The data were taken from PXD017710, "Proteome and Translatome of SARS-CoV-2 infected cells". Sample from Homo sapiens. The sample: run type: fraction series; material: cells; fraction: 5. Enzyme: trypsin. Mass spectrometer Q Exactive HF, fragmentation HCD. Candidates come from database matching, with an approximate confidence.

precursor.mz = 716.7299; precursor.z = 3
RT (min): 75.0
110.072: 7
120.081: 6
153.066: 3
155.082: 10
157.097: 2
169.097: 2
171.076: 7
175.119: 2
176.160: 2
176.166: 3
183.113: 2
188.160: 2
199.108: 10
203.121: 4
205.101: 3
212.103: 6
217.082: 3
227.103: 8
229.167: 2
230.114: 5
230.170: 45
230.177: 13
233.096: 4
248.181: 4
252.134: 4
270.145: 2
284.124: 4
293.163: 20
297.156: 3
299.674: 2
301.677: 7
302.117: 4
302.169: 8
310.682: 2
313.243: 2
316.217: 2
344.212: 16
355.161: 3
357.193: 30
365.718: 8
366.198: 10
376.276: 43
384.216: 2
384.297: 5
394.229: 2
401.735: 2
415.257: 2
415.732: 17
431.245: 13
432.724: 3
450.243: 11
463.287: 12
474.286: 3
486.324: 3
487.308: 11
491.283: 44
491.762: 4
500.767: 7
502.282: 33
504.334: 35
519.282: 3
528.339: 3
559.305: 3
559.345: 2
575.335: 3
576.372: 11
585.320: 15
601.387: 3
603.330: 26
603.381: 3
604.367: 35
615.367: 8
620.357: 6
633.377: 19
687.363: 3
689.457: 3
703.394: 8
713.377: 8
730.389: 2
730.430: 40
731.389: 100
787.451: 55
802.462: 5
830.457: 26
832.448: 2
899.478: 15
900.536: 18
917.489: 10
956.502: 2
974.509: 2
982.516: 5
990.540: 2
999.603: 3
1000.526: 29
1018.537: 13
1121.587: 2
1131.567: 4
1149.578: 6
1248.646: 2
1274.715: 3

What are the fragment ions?
y1 +K[+229.1629] = 376.276; y2 +Q = 504.334; y3 +E = 633.377; y4 +P = 730.430; y4²⁺ = 365.718; y5 +G = 787.451; y5²⁺ = 394.229; y6 +L = 900.536; y7 +V = 999.603; b1 +[+229.1629]-N = 344.212; b2 +S = 431.245; b3 +A = 502.282; b4 +T = 603.330; b5 +Q = 731.389; b6 +V = 830.457; b7 +S = 917.489; b8 +T = 1018.537; b9 +M = 1149.578; b10 +V = 1248.646; y2-H2O = 486.324; y2-NH3 = 487.308; y3-H2O = 615.367; b4-H2O = 585.320; b5-H2O = 713.377; b7-H2O = 899.478; b8-H2O = 1000.526; b9-H2O = 1131.567; a1 = 316.217; a3 = 474.286; a4 = 575.335; a5 = 703.394; a6 = 802.462; a8 = 990.540; a9 = 1121.587; internal GP = 155.082; internal PE-CO = 199.108; internal TM-CO = 205.101; internal TQ-H2O = 212.103; internal PE = 227.103; internal TQ = 230.114; internal TM = 233.096; internal GPE = 284.124; internal PEQ = 355.161; cleaved tag = 230.170

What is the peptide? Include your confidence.
* [+229.1629]-NSATQVSTMVLGPEQK[+229.1629] [very strong, 99%]

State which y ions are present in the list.
y1, y2, y3, y4, y5, y6 and y7.

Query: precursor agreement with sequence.
The error is +0.8 ppm, given a calculated m/z of 716.7293.

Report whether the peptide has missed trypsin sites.
No.